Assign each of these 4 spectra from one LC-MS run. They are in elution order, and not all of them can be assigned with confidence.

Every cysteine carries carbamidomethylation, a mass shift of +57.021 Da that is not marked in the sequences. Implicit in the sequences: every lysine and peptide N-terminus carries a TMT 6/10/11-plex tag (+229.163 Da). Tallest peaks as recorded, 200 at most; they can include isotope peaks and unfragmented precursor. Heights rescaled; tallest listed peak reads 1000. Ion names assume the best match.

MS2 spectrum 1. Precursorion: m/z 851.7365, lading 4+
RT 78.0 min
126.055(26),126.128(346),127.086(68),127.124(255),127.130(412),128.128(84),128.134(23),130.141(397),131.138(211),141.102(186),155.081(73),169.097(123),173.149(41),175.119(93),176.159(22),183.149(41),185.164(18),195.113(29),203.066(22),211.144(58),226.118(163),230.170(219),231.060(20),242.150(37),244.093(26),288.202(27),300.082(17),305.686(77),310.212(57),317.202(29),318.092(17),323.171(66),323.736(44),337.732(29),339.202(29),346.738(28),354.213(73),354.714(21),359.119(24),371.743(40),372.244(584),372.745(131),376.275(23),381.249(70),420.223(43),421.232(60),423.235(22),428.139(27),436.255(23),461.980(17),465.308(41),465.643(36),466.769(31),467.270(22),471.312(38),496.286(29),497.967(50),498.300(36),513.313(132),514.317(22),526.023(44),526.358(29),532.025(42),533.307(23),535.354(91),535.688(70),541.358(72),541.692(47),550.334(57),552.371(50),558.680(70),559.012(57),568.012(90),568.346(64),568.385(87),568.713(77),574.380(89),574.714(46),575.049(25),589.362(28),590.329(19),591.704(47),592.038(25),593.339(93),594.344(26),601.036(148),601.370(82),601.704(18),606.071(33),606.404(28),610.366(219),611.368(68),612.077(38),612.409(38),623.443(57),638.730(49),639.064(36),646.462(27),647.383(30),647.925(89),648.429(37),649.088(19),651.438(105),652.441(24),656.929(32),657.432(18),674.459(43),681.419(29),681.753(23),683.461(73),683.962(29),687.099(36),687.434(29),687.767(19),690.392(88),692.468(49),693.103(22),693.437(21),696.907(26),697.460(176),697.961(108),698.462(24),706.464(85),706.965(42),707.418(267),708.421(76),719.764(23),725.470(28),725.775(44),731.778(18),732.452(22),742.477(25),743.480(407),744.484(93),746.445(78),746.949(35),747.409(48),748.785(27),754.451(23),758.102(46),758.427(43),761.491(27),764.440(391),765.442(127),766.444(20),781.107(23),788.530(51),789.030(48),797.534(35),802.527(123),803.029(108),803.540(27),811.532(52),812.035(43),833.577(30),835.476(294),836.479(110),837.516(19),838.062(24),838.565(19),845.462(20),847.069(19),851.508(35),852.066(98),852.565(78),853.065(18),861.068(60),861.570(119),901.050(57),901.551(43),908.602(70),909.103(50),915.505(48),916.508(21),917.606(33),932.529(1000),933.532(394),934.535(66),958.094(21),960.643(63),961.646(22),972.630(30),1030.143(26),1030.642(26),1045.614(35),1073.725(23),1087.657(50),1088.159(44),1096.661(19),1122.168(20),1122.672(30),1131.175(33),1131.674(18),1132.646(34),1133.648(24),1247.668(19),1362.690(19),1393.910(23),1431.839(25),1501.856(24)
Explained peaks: 175.119 -> y1 +R, 288.202 -> y2 +I, 513.313 -> y4 +PQ, 610.366 -> y5 +P, 305.686 -> y5^2, 707.418 -> y6 +P, 354.213 -> y6^2, 764.440 -> y7 +G, 835.476 -> y8 +A, 932.529 -> y9 +P, 466.769 -> y9^2, 1045.614 -> y10 +L, 1132.646 -> y11 +S, 1247.668 -> y12 +D, 1362.690 -> y13 +D, 317.202 -> b1 +S, 674.459 -> b2 +K, 337.732 -> b2^2, 421.232 -> b3^2 +S[Phospho], 696.907 -> b6^2 +PPK, 746.445 -> b7^2 +V, 497.967 -> b7^3, 568.012 -> b9^3 +PI, 901.050 -> b10^2 +V, 601.036 -> b10^3, 638.730 -> b11^3 +I, 681.419 -> b12^3 +Q, 719.764 -> b13^3 +D, 758.102 -> b14^3 +D, 496.286 -> y4-17, 593.339 -> y5-17, 690.392 -> y6-17, 747.409 -> y7-17, 915.505 -> y9-17, 743.480 -> b3-98, 372.244 -> b3-98^2, 647.925 -> b6-98^2, 1393.910 -> b7-98, 697.460 -> b7-98^2, 802.527 -> b9-98^2, 908.602 -> b11-98^2, 972.630 -> b12-98^2, 1030.143 -> b13-98^2, 1087.657 -> b14-98^2, 1131.175 -> b15-98^2, 646.462 -> a2, 127.086 -> int(GP-28), 141.102 -> int(PA-28), 155.081 -> int(GP), 169.097 -> int(PA), 183.149 -> int(PI-28), 195.113 -> int(PP), 203.066 -> int(DS), 211.144 -> int(PI), 226.118 -> int(PQ), 231.060 -> int(DD), 242.150 -> int(IQ), 244.093 -> int(QD), 300.082 -> int(DDS-18), 310.212 -> int(VPI), 318.092 -> int(DDS), 323.171 -> int(PPQ), 339.202 -> int(PQI), 359.119 -> int(QDD), 420.223 -> int(PPPQ), 436.255 -> int(PPQI), 533.307 -> int(PPPQI), 552.371 -> int(PPK), 651.438 -> int(PPKV), 861.570 -> int(PPKVPI), 230.170 -> cleaved tag, 126.128 -> reporter ion, 127.124 -> reporter ion, 127.130 -> reporter ion, 128.128 -> reporter ion, 128.134 -> reporter ion, 130.141 -> reporter ion, 131.138 -> reporter ion, 354.714 -> y6^2 iso1, 372.745 -> b3-98^2 iso1, 467.270 -> y9^2 iso1, 498.300 -> b7^3 iso1, 514.317 -> y4 iso1, 568.346 -> b9^3 iso1, 594.344 -> y5-17 iso1, 601.370 -> b10^3 iso1, 601.704 -> b10^3 iso2, 611.368 -> y5 iso1, 639.064 -> b11^3 iso1, 648.429 -> b6-98^2 iso1, 652.441 -> int(PPKV) iso1, 681.753 -> b12^3 iso1, 697.961 -> b7-98^2 iso1, 698.462 -> b7-98^2 iso2, 708.421 -> y6 iso1, 744.484 -> b3-98 iso1, 746.949 -> b7^2 iso1, 765.442 -> y7 iso1, 766.444 -> y7 iso2, 803.029 -> b9-98^2 iso1, 836.479 -> y8 iso1, 901.551 -> b10^2 iso1, 909.103 -> b11-98^2 iso1, 916.508 -> y9-17 iso1, 933.532 -> y9 iso1, 934.535 -> y9 iso2, 1030.642 -> b13-98^2 iso1, 1088.159 -> b14-98^2 iso1, 1131.674 -> b15-98^2 iso1, 1133.648 -> y11 iso1
ID: SKS[Phospho]PPKVPIVIQDDSLPAGPPPQIR
How sure: 99%
PTMs: phosphorylation on S3 | Precursor mass error: -2.3 ppm

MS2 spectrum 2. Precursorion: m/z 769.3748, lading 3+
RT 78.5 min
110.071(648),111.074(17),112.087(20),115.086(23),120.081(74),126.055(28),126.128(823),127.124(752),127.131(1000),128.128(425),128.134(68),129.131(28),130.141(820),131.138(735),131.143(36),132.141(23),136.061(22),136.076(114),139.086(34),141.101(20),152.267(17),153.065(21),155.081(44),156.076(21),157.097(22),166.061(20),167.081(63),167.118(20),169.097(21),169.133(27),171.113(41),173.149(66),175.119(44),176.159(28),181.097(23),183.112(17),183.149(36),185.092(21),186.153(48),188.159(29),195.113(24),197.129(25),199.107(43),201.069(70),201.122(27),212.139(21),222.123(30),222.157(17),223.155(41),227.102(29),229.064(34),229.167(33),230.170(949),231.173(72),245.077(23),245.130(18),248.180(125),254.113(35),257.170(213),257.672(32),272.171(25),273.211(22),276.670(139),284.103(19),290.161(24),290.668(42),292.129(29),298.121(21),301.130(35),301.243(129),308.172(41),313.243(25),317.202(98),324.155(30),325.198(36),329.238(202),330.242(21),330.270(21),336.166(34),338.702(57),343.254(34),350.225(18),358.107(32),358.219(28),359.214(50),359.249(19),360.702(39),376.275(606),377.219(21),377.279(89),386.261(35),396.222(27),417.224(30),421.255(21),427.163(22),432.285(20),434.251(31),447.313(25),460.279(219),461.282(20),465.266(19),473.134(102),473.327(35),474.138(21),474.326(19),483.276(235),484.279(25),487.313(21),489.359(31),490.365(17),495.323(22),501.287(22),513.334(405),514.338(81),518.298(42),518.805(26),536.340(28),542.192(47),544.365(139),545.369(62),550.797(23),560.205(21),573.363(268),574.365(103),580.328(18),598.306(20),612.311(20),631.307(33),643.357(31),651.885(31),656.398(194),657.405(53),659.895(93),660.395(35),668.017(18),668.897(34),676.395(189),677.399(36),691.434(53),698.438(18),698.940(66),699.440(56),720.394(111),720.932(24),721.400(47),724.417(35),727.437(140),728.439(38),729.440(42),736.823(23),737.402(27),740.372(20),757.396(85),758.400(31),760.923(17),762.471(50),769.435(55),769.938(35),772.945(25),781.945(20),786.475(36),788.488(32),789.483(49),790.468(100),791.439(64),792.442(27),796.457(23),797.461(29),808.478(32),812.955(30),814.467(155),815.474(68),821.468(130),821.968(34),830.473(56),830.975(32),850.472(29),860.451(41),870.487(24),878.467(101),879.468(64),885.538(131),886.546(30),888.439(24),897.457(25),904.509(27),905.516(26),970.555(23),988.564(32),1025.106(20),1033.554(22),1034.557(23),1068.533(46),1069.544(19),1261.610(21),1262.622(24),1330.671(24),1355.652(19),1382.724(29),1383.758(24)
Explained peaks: 376.275 -> y1 +K, 513.334 -> y2 +H, 257.170 -> y2^2, 676.395 -> y3 +Y, 338.702 -> y3^2, 789.483 -> y4 +L, 904.509 -> y5 +D, 1033.554 -> y6 +E, 329.238 -> b1 +V, 460.279 -> b2 +M, 573.363 -> b3 +L, 720.394 -> b4 +M[Oxidation], 791.439 -> b5 +A, 878.467 -> b6 +S, 359.249 -> y1-17, 495.323 -> y2-18, 1330.671 -> y9-98, 656.398 -> b4-64, 727.437 -> b5-64, 814.467 -> b6-64, 860.451 -> b6-18, 301.243 -> a1, 432.285 -> a2, 850.472 -> a6, 110.071 -> imm(H), 136.076 -> imm(Y), 230.170 -> cleaved tag, 126.128 -> reporter ion, 127.124 -> reporter ion, 127.131 -> reporter ion, 128.128 -> reporter ion, 128.134 -> reporter ion, 129.131 -> reporter ion, 130.141 -> reporter ion, 131.138 -> reporter ion, 131.143 -> reporter ion, 111.074 -> imm(H) iso1, 132.141 -> reporter ion iso1, 231.173 -> cleaved tag iso1, 257.672 -> y2^2 iso1, 330.242 -> b1 iso1, 377.279 -> y1 iso1, 461.282 -> b2 iso1, 514.338 -> y2 iso1, 574.365 -> b3 iso1, 657.405 -> b4-64 iso1, 677.399 -> y3 iso1, 721.400 -> b4 iso1, 728.439 -> b5-64 iso1, 792.442 -> b5 iso1, 815.474 -> b6-64 iso1, 879.468 -> b6 iso1, 905.516 -> y5 iso1, 1034.557 -> y6 iso1
ID: VMLM[Oxidation]ASPS[Phospho]MEDLYHK
How sure: 85%
Lower-ranked matches: VMLM[Oxidation]AS[Phospho]PSMEDLYHK, 10%
The fragments leave the site open.
PTMs: oxidation on M4 and phosphorylation on S8 | Precursor mass error: +2.7 ppm

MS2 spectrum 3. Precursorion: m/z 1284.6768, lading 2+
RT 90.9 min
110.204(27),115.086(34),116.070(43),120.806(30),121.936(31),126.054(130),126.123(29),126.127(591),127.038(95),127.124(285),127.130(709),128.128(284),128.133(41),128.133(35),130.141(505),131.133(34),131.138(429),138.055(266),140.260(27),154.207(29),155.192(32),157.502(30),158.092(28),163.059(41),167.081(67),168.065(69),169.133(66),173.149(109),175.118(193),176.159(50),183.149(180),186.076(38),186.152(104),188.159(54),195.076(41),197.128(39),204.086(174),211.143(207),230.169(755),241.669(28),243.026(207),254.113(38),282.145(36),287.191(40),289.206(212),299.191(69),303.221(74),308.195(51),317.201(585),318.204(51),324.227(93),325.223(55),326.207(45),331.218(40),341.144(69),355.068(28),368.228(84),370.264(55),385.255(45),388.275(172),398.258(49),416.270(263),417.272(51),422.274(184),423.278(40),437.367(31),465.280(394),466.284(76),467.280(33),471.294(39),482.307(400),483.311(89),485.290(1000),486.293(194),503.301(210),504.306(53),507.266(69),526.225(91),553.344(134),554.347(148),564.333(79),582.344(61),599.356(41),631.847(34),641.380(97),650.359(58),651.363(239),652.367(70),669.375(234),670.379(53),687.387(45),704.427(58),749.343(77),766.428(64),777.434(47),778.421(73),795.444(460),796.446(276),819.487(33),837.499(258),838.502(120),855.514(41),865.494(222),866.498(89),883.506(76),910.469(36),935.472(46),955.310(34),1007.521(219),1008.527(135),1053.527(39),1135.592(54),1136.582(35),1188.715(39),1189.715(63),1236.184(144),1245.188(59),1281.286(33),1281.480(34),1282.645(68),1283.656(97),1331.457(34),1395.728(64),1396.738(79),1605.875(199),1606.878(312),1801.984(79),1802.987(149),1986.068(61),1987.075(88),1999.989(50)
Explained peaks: 175.118 -> y1 +R, 385.255 -> y3 +PI, 482.307 -> y4 +P, 553.344 -> y5 +A, 795.444 -> y7 +QN, 910.469 -> y8 +D, 1007.521 -> y9 +P, 1135.592 -> y10 +Q, 1282.645 -> y11 +F, 1395.728 -> y12 +L, 1605.875 -> y14 +PL, 1801.984 -> y16 +PV, 1986.068 -> y18 +PS, 317.201 -> b1 +S, 416.270 -> b2 +V, 158.092 -> y1-17, 368.228 -> y3-17, 465.280 -> y4-17, 650.359 -> y6-17, 778.421 -> y7-17, 398.258 -> b2-18, 485.290 -> b3-98, 582.344 -> b4-98, 669.375 -> b5-98, 749.343 -> b5-18, 766.428 -> b6-98, 865.494 -> b7-98, 1188.715 -> b10-98, 289.206 -> a1, 388.275 -> a2, 169.133 -> int(PV-28), 183.149 -> int(PL-28), 197.128 -> int(PV), 211.143 -> int(PL), 282.145 -> int(PSP), 308.195 -> int(PPI), 324.227 -> int(PLL), 341.144 -> int(QPD), 471.294 -> int(PLLF), 526.225 -> int(PDQNA), 599.356 -> int(PLLFQ), 230.169 -> cleaved tag, 126.123 -> reporter ion, 126.127 -> reporter ion, 127.124 -> reporter ion, 127.130 -> reporter ion, 128.128 -> reporter ion, 128.133 -> reporter ion, 128.133 -> reporter ion, 130.141 -> reporter ion, 131.133 -> reporter ion, 131.138 -> reporter ion, 318.204 -> b1 iso1, 417.272 -> b2 iso1, 466.284 -> y4-17 iso1, 483.311 -> y4 iso1, 486.293 -> b3-98 iso1, 670.379 -> b5-98 iso1, 796.446 -> y7 iso1, 866.498 -> b7-98 iso1, 1008.527 -> y9 iso1, 1283.656 -> y11 iso1, 1396.738 -> y12 iso1, 1606.878 -> y14 iso1, 1802.987 -> y16 iso1, 1987.075 -> y18 iso1
ID: SVS[Phospho]PSPVPLLFQPDQNAPPIR
How sure: 60%
Lower-ranked matches: SVSPS[Phospho]PVPLLFQPDQNAPPIR, 40%
The fragments leave the site open.

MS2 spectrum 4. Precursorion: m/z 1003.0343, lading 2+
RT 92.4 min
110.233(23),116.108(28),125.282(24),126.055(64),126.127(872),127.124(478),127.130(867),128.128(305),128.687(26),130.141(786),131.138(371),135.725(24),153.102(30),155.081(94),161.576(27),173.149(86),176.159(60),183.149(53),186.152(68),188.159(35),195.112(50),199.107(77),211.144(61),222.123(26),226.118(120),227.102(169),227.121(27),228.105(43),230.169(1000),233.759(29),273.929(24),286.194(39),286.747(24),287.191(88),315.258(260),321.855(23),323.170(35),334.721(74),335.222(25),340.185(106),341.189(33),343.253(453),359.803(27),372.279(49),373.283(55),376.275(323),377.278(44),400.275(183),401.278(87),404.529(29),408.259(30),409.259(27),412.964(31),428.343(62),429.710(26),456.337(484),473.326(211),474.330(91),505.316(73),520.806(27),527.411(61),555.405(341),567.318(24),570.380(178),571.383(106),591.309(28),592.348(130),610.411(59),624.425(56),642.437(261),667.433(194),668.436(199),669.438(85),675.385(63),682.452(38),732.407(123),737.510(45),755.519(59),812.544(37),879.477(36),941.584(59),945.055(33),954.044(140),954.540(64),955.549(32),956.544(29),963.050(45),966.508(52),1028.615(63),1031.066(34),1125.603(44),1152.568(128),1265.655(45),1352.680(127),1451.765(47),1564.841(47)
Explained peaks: 376.275 -> y1 +K, 505.316 -> y2 +E, 592.348 -> y3 +S, 343.253 -> b1 +I, 456.337 -> b2 +L, 555.405 -> b3 +V, 642.437 -> b4 +S, 755.519 -> b5 +I, 812.544 -> b6 +G, 941.584 -> b7 +E, 1028.615 -> b8 +S, 675.385 -> y4-98, 732.407 -> y5-98, 879.477 -> y6-98, 966.508 -> y7-98, 1152.568 -> y9-98, 1265.655 -> y10-98, 1352.680 -> y11-98, 1451.765 -> y12-98, 1564.841 -> y13-98, 624.425 -> b4-18, 737.510 -> b5-18, 315.258 -> a1, 428.343 -> a2, 527.411 -> a3, 954.044 -> precursor-98^2, 230.169 -> cleaved tag, 126.127 -> reporter ion, 127.124 -> reporter ion, 127.130 -> reporter ion, 128.128 -> reporter ion, 130.141 -> reporter ion, 131.138 -> reporter ion, 377.278 -> y1 iso1, 954.540 -> precursor-98^2 iso1
ID: ILVSIGESFGT[Phospho]SEK
How sure: 98%
PTMs: phosphorylation on T11 | Precursor mass error: -2.3 ppm

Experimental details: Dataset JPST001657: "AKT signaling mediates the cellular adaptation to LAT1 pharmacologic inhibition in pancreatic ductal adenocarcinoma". Sample organism: Homo sapiens. Peptides were generated by digestion with trypsin. Acquisition was done on Q Exactive.